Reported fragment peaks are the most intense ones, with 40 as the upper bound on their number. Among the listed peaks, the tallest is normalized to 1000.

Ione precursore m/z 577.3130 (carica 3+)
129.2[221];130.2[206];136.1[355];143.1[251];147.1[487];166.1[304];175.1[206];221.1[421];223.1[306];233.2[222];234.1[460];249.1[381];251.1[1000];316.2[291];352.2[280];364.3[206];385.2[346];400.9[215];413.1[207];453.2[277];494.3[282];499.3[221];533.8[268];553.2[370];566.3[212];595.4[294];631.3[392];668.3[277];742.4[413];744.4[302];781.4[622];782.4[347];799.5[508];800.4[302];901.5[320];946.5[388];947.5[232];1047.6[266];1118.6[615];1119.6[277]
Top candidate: IHTFIATSDIHLAYK (confidence 99%)
Mass error: -1.6 ppm; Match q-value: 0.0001; Protein match: 2-isopropylmalate synthase (leuA, Q112U2); Protein positions: 102-116; Organism: Trichodesmium erythraeum; Order not shown by the fragments: I1-H2, S8-D9, L12-Y14
Annotation: 136.1 is Y immonium, 147.1 is y1, 223.1 is a2, 233.2 is b2-18, 251.1 is b2, 316.2 is y5(2+) or y8(3+), 352.2 is b3, 364.3 is y3-17, 413.1 is b11(3+), 494.3 is y4, 499.3 is b4, 631.3 is y5, 744.4 is y6, 946.5 is y8, 947.5 is y8 isotope, 1047.6 is y9, 1118.6 is y10, 1119.6 is y10 isotope

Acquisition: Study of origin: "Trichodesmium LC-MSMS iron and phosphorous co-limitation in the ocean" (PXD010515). Derived from Trichodesmium erythraeum IMS101. Recorded for this sample: strain: IMS101. The protein sample was treated with trypsin for digestion. Instrument = Orbitrap Fusion. Expect fragment mass errors of up to 0.5 m/z.